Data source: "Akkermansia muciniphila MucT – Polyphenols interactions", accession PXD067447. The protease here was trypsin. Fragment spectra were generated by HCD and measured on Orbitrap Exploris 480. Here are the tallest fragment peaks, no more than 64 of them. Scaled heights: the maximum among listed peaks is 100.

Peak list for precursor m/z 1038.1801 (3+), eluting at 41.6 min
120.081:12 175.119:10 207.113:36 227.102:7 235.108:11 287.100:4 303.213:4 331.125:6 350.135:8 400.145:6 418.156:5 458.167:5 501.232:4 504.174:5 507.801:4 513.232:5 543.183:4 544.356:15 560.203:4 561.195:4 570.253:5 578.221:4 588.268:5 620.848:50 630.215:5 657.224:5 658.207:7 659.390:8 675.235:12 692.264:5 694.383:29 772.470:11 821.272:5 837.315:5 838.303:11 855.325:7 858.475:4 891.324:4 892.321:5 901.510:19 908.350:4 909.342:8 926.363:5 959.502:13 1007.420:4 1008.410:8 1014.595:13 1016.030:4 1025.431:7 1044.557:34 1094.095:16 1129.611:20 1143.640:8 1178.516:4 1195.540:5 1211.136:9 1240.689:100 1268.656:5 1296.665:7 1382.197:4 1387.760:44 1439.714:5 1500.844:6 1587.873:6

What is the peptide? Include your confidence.
* SFDGNGNYAVGISDQSIFPEIELDQIKR: 99%

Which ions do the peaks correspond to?
imm(F) at 120.081, y1 at 175.119, a2 at 207.113, internal-PE at 227.102, b2 at 235.108, internal-DGN at 287.100, y2 at 303.213, internal-SDQ at 331.125, b3 at 350.135, internal-SDQS at 418.156, b5-NH3 at 504.174, y8^2 at 507.801, y4 at 544.356, b6-NH3 at 561.195, b6 at 578.221, y10^2 at 620.848, y5 at 659.390, b7-NH3 at 675.235, b7 at 692.264, y11^2 at 694.383, y6 at 772.470, b8-H2O at 837.315, b8-NH3 at 838.303, b8 at 855.325, y14^2 at 858.475, y7 at 901.510, b9-H2O at 908.350, b9-NH3 at 909.342, b9 at 926.363, y16^2 at 959.502, b10-H2O at 1007.420, b10-NH3 at 1008.410, y8 at 1014.595, b10 at 1025.431, y18^2 at 1044.557, y19^2 at 1094.095, y20^2 at 1129.611, y9 at 1143.640, b12-NH3 at 1178.516, b12 at 1195.540, y21^2 at 1211.136, y10 at 1240.689, y23^2 at 1296.665, y25^2 at 1382.197, y11 at 1387.760, y26^2 at 1439.714, y12 at 1500.844, y13 at 1587.873